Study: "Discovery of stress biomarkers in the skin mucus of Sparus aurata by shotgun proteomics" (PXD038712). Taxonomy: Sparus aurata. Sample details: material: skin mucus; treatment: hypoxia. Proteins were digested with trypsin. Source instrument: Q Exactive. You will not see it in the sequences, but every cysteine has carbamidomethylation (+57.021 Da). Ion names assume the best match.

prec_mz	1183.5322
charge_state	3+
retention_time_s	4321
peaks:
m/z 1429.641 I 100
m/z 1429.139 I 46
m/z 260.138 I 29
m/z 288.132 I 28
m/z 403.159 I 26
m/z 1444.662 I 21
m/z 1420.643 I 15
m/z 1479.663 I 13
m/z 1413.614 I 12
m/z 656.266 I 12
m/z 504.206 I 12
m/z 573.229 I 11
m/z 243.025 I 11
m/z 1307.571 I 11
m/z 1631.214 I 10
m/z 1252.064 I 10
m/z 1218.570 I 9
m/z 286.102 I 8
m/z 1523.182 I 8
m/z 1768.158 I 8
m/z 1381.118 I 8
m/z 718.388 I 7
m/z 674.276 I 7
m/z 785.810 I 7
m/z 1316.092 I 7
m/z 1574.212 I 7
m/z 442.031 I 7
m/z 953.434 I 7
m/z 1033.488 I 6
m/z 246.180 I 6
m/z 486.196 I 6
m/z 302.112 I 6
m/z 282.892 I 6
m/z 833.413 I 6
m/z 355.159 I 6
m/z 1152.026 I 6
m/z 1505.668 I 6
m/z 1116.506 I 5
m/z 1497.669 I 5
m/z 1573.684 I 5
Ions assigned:
m/z 246.180: y2+
m/z 718.388: y6+
m/z 833.413: y7+
m/z 1033.488: y9+
m/z 1218.570: y11+
m/z 1444.662: y13+
m/z 1252.064: y23++
m/z 1316.092: y24++
m/z 1429.139: y26++
m/z 1479.663: y27++
m/z 1523.182: y28++
m/z 1631.214: y30++
m/z 288.132: b2+
m/z 403.159: b3+
m/z 504.206: b4+
m/z 1307.571: y24-NH3++
m/z 486.196: b4-H2O+
m/z 573.229: b5-H2O+
m/z 674.276: b6-H2O+
m/z 260.138: a2+
m/z 302.112: int WD
m/z 355.159: int PEQ
m/z 1429.641: y26++ M+1
ID: TWDTSTPEQSNAVESRDAEPEGQAEDQNMVVK
Certainty: 90%
Mods: none; Molecular formula: C145H226N42O60S; Share of listed intensity explained: 74%; Bond coverage: 13 of 31; Protein match: Zinc finger protein 185 with LIM domain (znf185, A0A671VRK1); Residues: 902-933; Measured neutral mass: 3547.575 Da